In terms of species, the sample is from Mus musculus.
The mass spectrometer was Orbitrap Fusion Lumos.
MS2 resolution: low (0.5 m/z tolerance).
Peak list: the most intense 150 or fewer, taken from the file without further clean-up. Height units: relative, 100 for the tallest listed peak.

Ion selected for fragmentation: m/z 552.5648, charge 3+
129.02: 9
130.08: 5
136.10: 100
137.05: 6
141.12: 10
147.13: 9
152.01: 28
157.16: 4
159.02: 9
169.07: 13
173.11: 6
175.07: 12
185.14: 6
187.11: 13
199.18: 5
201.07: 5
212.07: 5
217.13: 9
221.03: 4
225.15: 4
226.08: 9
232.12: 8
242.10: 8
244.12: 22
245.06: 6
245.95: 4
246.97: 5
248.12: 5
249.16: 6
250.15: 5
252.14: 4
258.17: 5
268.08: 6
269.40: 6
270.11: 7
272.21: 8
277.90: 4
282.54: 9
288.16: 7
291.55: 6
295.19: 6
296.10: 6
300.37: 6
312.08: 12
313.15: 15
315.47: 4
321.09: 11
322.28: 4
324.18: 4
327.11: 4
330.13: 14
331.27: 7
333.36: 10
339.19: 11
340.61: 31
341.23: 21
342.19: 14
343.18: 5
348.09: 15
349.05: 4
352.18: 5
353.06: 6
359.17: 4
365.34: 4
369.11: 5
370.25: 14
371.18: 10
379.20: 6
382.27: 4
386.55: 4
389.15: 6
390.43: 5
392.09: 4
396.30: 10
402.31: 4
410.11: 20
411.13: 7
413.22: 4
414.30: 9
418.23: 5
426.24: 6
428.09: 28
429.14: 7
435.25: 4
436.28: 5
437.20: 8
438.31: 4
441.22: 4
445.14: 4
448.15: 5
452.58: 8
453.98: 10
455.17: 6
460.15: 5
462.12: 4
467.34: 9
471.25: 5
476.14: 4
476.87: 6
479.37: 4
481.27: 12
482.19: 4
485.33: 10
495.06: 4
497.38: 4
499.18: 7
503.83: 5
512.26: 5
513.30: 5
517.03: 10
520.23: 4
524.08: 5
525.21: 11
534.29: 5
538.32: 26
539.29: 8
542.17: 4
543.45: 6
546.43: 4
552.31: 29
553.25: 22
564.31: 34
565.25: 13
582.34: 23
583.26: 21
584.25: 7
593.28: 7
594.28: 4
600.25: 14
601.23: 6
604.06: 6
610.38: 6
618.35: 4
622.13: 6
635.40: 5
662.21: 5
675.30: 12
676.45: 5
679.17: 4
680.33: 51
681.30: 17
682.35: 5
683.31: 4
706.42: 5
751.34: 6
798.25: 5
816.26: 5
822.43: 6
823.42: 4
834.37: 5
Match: EGDGSATTDAAPATS[Phospho]PK
Est. probability: 95%
Modified residues: phosphorylation on S15
Molecular formula: C63H103N18O32P
Monoisotopic mass: 1654.6723 Da
Protein match: Neuromodulin (Gap43, P06837)
Residues: 82-98
Measured neutral mass: 1654.673 Da
Order taken from the database: E1-G2, D3-G4, S5-A6, T8-D9, P12-A13, T14-S15
Identified fragments:
147.13,y1
159.02,a2
169.07,b2-H2O
187.11,b2
244.12,y2
313.15,y3-H3PO4
340.61,y6 2+
359.17,b4
414.30,y4-H3PO4
428.09,b5-H2O
429.14,b5-H2O iso1
485.33,y5-H3PO4
512.26,y4
517.03,b6
582.34,y6-H3PO4
600.25,b7-H2O or y13-H3PO4 2+
618.35,b7
680.33,y6
681.30,y6 iso1
751.34,y7
822.43,y8
823.42,y8 iso1
834.37,b9